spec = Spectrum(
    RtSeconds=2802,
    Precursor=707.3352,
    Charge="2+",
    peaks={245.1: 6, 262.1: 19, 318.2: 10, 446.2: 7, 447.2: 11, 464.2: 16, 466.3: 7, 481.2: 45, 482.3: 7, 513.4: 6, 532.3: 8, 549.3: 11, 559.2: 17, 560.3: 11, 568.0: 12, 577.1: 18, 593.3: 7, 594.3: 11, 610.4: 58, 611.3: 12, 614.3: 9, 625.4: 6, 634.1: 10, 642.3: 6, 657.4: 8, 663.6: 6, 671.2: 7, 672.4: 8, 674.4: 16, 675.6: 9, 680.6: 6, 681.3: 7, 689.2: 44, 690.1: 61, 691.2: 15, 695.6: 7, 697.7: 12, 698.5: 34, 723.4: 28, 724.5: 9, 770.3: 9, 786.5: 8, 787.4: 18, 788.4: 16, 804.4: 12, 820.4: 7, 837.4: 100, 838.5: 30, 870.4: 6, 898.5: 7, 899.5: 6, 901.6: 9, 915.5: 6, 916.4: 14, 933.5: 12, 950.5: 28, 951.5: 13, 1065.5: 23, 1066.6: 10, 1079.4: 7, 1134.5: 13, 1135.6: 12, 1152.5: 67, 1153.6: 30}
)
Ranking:
1. FNSDINLEYNGK: 0.99
Molecular formula: C62H92N16O22 | Theoretical neutral mass: 1412.6572 Da | Error: -1.0 ppm | Matched intensity: 69% | Cleavages seen: 9 of 11 | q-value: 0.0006 | Order not fixed by the main ion series: N10-K12
Peak identities:
- b2-NH3+, 245.1
- b2+, 262.1
- y3+, 318.2
- b4-H2O+, 446.2
- b4-NH3+, 447.2
- b4+, 464.2
- y4+, 481.2
- y4+ iso1, 482.3
- a5+, 549.3
- b5-H2O+, 559.2
- y10-H2O++, 568.0
- b5+ or y10++, 577.1
- y5-NH3+, 593.3
- y5+, 610.4
- y5+ iso1, 611.3
- y11++, 634.1
- precursor-H2O++, 698.5
- y6+, 723.4
- y6+ iso1, 724.5
- b7-H2O+, 786.5
- b7-NH3+, 787.4
- b7+, 804.4
- y7-NH3+, 820.4
- y7+, 837.4
- y7+ iso1, 838.5
- b8-H2O+, 915.5
- b8-NH3+, 916.4
- b8+, 933.5
- y8+, 950.5
- y8+ iso1, 951.5
- y9+, 1065.5
- y9+ iso1, 1066.6
- b9-NH3+, 1079.4
- y10-H2O+, 1134.5
- y10+, 1152.5
- y10+ iso1, 1153.6

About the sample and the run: Protease used: trypsin. Mass spectrometer: LTQ Orbitrap Velos. Fragmentation method: CID. Fragment tolerance: 0.5 m/z.